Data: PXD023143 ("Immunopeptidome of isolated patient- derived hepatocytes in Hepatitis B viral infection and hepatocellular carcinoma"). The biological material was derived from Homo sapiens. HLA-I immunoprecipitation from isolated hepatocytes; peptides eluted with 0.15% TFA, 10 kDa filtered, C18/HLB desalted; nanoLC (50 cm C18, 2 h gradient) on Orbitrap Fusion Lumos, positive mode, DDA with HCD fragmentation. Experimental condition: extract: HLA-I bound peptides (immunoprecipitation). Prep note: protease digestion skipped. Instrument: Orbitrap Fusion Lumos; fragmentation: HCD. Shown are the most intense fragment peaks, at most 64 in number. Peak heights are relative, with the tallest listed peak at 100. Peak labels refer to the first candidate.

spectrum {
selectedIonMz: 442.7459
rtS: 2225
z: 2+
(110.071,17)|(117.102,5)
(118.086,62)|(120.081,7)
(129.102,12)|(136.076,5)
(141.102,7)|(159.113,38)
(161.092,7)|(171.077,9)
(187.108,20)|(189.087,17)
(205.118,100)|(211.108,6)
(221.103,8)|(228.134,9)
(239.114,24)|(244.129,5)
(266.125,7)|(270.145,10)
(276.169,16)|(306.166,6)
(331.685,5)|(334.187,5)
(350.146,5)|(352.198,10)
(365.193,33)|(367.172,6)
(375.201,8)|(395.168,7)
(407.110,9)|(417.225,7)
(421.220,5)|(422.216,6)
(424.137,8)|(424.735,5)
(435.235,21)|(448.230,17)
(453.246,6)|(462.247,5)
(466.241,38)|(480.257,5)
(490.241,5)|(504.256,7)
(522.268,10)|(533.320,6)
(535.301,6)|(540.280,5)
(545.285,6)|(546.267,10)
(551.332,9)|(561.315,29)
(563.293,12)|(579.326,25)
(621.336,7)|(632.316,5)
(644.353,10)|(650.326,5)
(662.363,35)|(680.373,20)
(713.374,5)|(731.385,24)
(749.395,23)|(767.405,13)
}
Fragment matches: 118.086 (y1) | 205.118 (y2) | 306.166 (y3) | 228.134 (b2) | 365.193 (b3) | 466.241 (b4) | 579.326 (b5) | 680.373 (b6) | 767.405 (b7) | 187.108 (y2-H2O) | 211.108 (b2-NH3) | 448.230 (b4-H2O) | 561.315 (b5-H2O) | 662.363 (b6-H2O) | 331.685 (b6-H2O²⁺) | 749.395 (b7-H2O) | 375.201 (b7-H2O²⁺) | 551.332 (a5) | 161.092 (TS-CO internal) | 171.077 (TS-H2O internal) | 189.087 (TS internal) | 221.103 (HT-H2O internal) | 239.114 (HT internal) | 266.125 (QH internal) | 334.187 (HTL-H2O internal) | 352.198 (HTL internal) | 367.172 (QHT internal) | 453.246 (HTLT internal) | 480.257 (QHTL internal) | 110.071 (imm H)
Leading candidate: VQHTLTSV
Certainty: near certain, 99%
Lower-ranked matches: nothing close
Modified residues: none
Chemical formula: C38H65N11O13
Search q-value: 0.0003
Species: Homo sapiens
Precursor neutral mass: 883.477 Da
Order not fixed by the main ion series: V1-Q2